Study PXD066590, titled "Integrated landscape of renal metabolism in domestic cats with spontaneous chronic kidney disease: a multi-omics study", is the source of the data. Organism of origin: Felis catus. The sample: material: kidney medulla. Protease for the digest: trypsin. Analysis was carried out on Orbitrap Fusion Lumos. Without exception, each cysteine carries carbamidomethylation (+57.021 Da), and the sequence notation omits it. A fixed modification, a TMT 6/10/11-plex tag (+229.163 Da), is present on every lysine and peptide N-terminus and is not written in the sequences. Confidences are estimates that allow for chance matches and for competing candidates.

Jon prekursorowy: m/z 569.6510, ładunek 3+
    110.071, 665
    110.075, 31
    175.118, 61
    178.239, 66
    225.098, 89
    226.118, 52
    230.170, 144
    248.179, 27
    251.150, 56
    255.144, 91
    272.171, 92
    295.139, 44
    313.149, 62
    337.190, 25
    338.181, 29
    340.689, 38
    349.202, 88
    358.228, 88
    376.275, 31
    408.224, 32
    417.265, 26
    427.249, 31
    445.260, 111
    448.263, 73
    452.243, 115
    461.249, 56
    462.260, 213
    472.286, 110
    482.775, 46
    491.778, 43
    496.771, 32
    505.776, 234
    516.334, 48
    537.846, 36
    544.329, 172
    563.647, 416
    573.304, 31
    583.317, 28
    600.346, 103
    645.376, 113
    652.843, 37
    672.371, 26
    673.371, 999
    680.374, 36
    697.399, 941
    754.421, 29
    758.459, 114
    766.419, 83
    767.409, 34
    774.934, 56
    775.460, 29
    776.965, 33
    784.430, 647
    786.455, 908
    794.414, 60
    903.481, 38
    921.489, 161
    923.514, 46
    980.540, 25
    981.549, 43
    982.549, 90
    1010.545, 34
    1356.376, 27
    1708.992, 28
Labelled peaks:
| m/z | ion |
|---|---|
| 175.118 | y(1) |
| 272.171 | y(2) |
| 472.286 | y(4) |
| 600.346 | y(5) |
| 697.399 | y(6) |
| 349.202 | y(6)(2+) |
| 784.430 | y(7) |
| 921.489 | y(8) |
| 461.249 | y(8)(2+) |
| 358.228 | b(1) |
| 445.260 | b(2) |
| 544.329 | b(3) |
| 673.371 | b(4) |
| 786.455 | b(5) |
| 923.514 | b(6) |
| 462.260 | b(6)(2+) |
| 1010.545 | b(7) |
| 505.776 | b(7)(2+) |
| 255.144 | y(2)-NH3 |
| 583.317 | y(5)-NH3 |
| 680.374 | y(6)-NH3 |
| 340.689 | y(6)-NH3(2+) |
| 766.419 | y(7)-H2O |
| 767.409 | y(7)-NH3 |
| 903.481 | y(8)-H2O |
| 452.243 | y(8)-H2O(2+) |
| 573.304 | y(10)-H2O(2+) |
| 427.249 | b(2)-H2O |
| 496.771 | b(7)-H2O(2+) |
| 652.843 | b(10)-H2O(2+) |
| 417.265 | a(2) |
| 516.334 | a(3) |
| 645.376 | a(4) |
| 758.459 | a(5) |
| 982.549 | a(7) |
| 563.647 | parent-H2O(3+) |
| 225.098 | int HS |
| 226.118 | int PQ |
| 251.150 | int LH |
| 295.139 | int SPQ-H2O |
| 313.149 | int SPQ |
| 338.181 | int LHS |
| 110.071 | Imm-H |
| 230.170 | whole tag |
Candidates:
#1 QSVELHSPQSLPR (high, 99%)
Mods: only the fixed ones; Mass error: -0.1 ppm; Intensity explained: 91%; Source protein: Aquaporin-2 (AQP2, A0ABI8A8N2); Residues: 255-267; Taxon: Felis catus; Precursor neutral mass: 1705.931 Da; Order not shown by the fragments: S10-L11